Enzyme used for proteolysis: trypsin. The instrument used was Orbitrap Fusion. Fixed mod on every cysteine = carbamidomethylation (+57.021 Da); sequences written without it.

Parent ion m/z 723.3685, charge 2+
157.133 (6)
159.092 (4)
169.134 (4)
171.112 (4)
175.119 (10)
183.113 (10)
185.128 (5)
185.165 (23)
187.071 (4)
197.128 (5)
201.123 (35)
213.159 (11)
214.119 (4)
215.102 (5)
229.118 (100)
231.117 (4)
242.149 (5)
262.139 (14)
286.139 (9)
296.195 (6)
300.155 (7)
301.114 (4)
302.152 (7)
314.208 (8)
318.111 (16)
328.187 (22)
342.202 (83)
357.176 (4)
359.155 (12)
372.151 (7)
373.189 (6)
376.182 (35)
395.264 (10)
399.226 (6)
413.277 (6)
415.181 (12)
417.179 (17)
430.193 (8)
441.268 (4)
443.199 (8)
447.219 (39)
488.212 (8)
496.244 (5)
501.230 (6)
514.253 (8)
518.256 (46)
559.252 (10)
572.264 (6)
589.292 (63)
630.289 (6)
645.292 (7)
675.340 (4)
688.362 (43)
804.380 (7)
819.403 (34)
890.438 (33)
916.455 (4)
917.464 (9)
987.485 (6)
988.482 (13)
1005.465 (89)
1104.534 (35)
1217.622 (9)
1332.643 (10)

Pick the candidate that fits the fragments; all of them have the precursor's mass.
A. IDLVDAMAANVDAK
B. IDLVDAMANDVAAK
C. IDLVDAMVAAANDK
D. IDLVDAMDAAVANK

Choose C, IDLVDAMVAAANDK. Matched b and y fragment ions: 10 for A, 10 for B, 15 for C and 10 for D.

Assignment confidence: near certain, 99%
Matched peaks:
- 171.112: internal VA
- 185.165: internal LV-CO
- 187.071: internal DA
- 201.123: a2
- 213.159: internal LV
- 214.119: internal AAA
- 215.102: internal VD
- 229.118: b2
- 231.117: internal MV
- 242.149: internal VAA
- 262.139: y2
- 286.139: internal VDA
- 301.114: internal AND
- 302.152: internal AMV
- 314.208: a3
- 318.111: internal DAM
- 328.187: internal DLV
- 342.202: b3
- 359.155: y3-NH3
- 372.151: internal AAND
- 373.189: internal AMVA
- 376.182: y3
- 399.226: internal LVDA
- 413.277: a4
- 417.179: internal VDAM
- 430.193: y4-NH3
- 441.268: b4
- 447.219: y4
- 501.230: y5-NH3
- 518.256: y5
- 572.264: y6-NH3
- 589.292: y6
- 688.362: y7
- 819.403: y8
- 890.438: y9
- 1005.465: y10
- 1104.534: y11
- 1217.622: y12
- 1332.643: y13